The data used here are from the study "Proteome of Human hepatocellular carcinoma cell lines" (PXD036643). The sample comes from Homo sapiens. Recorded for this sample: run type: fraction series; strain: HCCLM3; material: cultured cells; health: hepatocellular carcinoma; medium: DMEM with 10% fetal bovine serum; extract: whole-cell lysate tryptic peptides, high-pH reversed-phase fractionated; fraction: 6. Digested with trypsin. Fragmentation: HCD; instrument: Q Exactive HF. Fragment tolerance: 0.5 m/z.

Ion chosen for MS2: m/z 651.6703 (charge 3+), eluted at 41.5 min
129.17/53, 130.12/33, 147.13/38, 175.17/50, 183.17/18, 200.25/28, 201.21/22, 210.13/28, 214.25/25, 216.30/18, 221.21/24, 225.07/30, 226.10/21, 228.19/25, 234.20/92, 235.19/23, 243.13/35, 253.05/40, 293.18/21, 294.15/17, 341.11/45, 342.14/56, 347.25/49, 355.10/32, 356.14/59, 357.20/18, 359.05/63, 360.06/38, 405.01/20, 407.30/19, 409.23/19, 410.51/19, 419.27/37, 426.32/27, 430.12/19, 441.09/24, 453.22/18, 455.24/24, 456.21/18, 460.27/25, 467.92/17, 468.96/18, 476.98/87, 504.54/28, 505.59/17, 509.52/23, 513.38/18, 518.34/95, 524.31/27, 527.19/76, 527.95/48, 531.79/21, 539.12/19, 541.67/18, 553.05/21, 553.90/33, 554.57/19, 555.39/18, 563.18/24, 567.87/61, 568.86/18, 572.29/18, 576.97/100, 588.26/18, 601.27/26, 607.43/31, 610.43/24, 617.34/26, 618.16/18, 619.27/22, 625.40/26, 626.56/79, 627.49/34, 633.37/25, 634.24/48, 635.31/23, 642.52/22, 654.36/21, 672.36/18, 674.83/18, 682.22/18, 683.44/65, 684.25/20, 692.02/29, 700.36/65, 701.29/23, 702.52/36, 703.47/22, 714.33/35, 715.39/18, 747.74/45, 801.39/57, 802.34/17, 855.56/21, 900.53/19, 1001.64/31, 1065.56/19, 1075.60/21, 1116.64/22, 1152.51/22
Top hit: KETAAKATVEQLMFEEK [leaning]
Precursor neutral mass: 1951.989 Da
Annotation: 576.97 is y(9)++; 527.19 is y(8)++; 700.36 is b(7); 683.44 is y(5); 359.05 is b(3); 801.39 is b(8); 147.13 is y(1); 1152.51 is y(9); 684.25 is y(5) isotope; 405.01 is y(3); 430.12 is b(4); 900.53 is b(9); 802.34 is b(8) isotope